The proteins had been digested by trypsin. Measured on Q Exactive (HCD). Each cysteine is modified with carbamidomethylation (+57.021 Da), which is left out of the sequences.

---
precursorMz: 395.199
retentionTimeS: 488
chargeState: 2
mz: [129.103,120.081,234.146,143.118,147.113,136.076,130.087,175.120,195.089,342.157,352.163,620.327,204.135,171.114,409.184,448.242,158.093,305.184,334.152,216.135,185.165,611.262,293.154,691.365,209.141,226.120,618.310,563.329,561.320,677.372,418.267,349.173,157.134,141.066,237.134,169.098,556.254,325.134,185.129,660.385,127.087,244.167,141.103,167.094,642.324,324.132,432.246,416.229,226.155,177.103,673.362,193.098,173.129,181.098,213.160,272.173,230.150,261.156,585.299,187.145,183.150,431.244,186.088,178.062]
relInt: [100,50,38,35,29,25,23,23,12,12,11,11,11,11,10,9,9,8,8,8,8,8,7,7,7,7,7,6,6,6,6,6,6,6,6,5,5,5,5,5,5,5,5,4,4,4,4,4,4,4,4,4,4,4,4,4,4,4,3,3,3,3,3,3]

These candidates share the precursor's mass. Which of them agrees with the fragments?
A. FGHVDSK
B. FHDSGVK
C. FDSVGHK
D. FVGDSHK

The peptide is FGHVDSK (A). Ion types: b and y; matched: 9 for A, 2 for B, 2 for C and 2 for D.

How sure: high, 99%
Annotation:
120.081  imm F
129.103  y1-H2O
130.087  y1-NH3
147.113  y1
177.103  a2
216.135  y2-H2O
234.146  y2
293.154  y5++
342.157  b3
349.173  y3
352.163  int HVD
409.184  int GHVD
448.242  y4
556.254  b5
585.299  y5
642.324  y6